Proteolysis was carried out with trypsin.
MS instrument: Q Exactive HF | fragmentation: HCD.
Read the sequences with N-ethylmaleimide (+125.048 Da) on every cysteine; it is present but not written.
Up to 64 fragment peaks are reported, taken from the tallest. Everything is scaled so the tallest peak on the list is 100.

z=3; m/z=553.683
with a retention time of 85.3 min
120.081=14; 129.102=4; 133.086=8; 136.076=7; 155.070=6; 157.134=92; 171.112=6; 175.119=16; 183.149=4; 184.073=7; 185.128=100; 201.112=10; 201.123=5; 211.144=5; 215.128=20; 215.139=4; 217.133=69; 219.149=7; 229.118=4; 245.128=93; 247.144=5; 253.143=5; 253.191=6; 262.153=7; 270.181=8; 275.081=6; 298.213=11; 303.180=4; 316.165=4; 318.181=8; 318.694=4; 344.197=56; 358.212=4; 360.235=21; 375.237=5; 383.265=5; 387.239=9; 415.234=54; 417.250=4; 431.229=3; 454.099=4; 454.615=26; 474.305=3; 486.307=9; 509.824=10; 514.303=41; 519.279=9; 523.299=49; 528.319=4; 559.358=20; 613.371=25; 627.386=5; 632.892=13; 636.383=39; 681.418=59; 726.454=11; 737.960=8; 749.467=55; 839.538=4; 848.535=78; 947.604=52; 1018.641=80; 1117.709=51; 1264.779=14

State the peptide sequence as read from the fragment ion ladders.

The precursor, m/z 553.683 with charge state 3+, has neutral mass 1658.027 Da.

The y series is read from the C-terminus and starts from water plus a proton (19.018):
y1 175.119: +156.101 = R
y3 360.235: +185.116 = perhaps G + K (order unknown)
y4 523.299: +163.064 = Y
y5 636.383: +113.084 = L/I
y6 749.467: +113.084 = L/I
y7 848.535: +99.068 = V
y8 947.604: +99.069 = V
y9 1018.641: +71.037 = A
y10 1117.709: +99.068 = V
y11 1264.779: +147.070 = F
How far from the last y ion to MH+? 394.26 = an unresolved gap

In the b series, reading runs from the N-terminus and begins at a proton (1.007):
b2 185.128: +184.121 = perhaps A + L/I (order unknown)
b3 298.213: +113.085 = L/I

The complement of y 1264.779 lies 97.05 from b 298.213: P

Reading, N- to C-terminus: <184.121>LPFVAVVLLY<185.116>R (unresolved stretches are given as masses). Leu and Ile weigh the same, so both are written L.

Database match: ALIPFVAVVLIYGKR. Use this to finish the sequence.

Gap 184.121 -> AL (184.121)
Gap 185.116 -> GK (185.116)
Calculated mass 1658.028 Da; observed 1658.027 Da.

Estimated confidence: high
Peak annotations: {"F immonium": 120.081, "Y immonium": 136.076, "a2": 157.134, "int(VA)": 171.112, "y1": 175.119, "int(IP-CO)": 183.149, "b2": 185.128, "int(IP)": 211.144, "int(PF-CO)": 217.133, "int(FV-CO)": 219.149, "int(PF)": 245.128, "int(FV)": 247.144, "y4^2+": 262.153, "int(VAV)": 270.181, "b3": 298.213, "int(FVA)": 318.181, "y5^2+": 318.694, "int(PFV)": 344.197, "int(IPF)": 358.212, "y3": 360.235, "y6^2+": 375.237, "int(AVVL)": 383.265, "int(PFVA)": 415.234, "int(FVAV)": 417.250, "y12^3+": 454.615, "y8^2+": 474.305, "y9^2+": 509.824, "int(PFVAV)": 514.303, "y4": 523.299, "y10^2+": 559.358, "int(PFVAVV)": 613.371, "y11^2+": 632.892, "y5": 636.383, "y12^2+": 681.418, "y13^2+": 737.960, "y6": 749.467, "y7": 848.535, "y8": 947.604, "y9": 1018.641, "y10": 1117.709, "y11": 1264.779}